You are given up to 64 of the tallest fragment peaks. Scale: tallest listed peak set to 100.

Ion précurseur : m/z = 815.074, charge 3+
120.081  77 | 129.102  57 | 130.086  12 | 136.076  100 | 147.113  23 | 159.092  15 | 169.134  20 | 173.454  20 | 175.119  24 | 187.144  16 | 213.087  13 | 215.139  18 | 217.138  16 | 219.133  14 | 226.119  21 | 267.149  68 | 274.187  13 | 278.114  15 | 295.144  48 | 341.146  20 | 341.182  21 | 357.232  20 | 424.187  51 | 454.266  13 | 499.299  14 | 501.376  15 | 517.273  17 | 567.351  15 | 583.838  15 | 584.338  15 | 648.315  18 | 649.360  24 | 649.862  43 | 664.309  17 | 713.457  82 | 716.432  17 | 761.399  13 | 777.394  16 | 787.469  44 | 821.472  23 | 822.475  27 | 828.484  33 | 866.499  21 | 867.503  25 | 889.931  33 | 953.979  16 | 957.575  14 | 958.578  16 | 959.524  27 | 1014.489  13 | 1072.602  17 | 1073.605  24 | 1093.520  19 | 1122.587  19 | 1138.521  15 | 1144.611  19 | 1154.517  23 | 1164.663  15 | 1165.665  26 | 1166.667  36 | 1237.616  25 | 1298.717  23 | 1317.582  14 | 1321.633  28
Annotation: {"Imm-F": 120.081, "y1-H2O": 129.102, "y1-NH3": 130.086, "Imm-Y": 136.076, "y1": 147.113, "y3++": 187.144, "internal-PD": 213.087, "a2": 267.149, "b2": 295.144, "internal-KPD": 341.182, "y6++": 357.232, "b3": 424.187, "internal-IKPD": 454.266, "y4": 501.376, "internal-PDKLL": 567.351, "y6": 713.457, "y7": 828.484, "y15++": 889.931, "y16++": 953.979, "y8": 959.524, "b9": 1093.520, "y9": 1122.587, "y10": 1237.616, "b11": 1321.633}
Rank 1: FFEIKPDDTLDYMDPDKLLK [very strong]
Modifications: none | Molecular formula: C113H171N23O35S | Theoretical neutral mass: 2442.2029 Da | Matched intensity: 51% | Bonds covered: 13 of 19 | Protein: Uncharacterized protein (SMUL_1150, A0AA86AN00) | Residues: 8-27 | Organism: Sulfurospirillum multivorans
Probably co-isolated: ITGKEPDWSLYDDFLM[Oxidation]NEVR, charge 3, m/z 815.39; its peaks: y1 175.119, b2 215.139, y2 274.187, y4 517.273, y5 664.309, y6 777.394, b9 1014.489, y9 1154.517, y10 1317.582

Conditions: The study's record names Sulfurospirillum multivorans and Sulfurospirillum cavolei NBRC 109482. Protease: trypsin. Acquisition details: instrument Orbitrap Fusion, fragmentation HCD.